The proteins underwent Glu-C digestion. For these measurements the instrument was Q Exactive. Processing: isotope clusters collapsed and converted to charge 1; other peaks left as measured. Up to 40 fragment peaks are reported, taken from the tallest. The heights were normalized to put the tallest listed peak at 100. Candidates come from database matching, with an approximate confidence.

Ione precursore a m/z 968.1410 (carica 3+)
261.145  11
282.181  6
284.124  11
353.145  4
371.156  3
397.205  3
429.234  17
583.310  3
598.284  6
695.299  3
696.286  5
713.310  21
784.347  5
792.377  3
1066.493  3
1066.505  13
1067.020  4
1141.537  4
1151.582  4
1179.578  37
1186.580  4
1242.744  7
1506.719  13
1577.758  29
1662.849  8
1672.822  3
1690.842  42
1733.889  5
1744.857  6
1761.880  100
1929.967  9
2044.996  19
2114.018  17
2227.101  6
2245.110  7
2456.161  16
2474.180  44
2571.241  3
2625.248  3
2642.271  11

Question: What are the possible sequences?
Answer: AQAQQQHHHLPTEALAPADSLNDPAIE
Est. probability: 99%

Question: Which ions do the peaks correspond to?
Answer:
b16: 1761.88
b23: 2474.18
b15: 1690.84
b10: 1179.58
b14: 1577.76
b19: 2045.00
y4: 429.23
b20-H2O: 2114.02
b23-H2O: 2456.16
b13: 1506.72
int(PAD): 284.12
b25: 2642.27
y2: 261.15
b18: 1929.97
a15: 1662.85
b21: 2245.11
b21-H2O: 2227.10
int(PADSLN): 598.28
int(LAP): 282.18
b16-NH3: 1744.86
a16: 1733.89
a10: 1151.58
y11: 1141.54
b25-NH3: 2625.25
int(DPAI): 397.21
int(PADS): 371.16
b15-H2O: 1672.82
b24: 2571.24
int(PTEALA): 583.31
b9: 1066.49
b7: 792.38

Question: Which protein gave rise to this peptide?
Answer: Host cell factor 1 (HCFC1, P51610), residues 1703 to 1729.

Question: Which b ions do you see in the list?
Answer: b7, b9, b10, b13, b14, b15, b16, b18, b19, b21, b23, b24 and b25.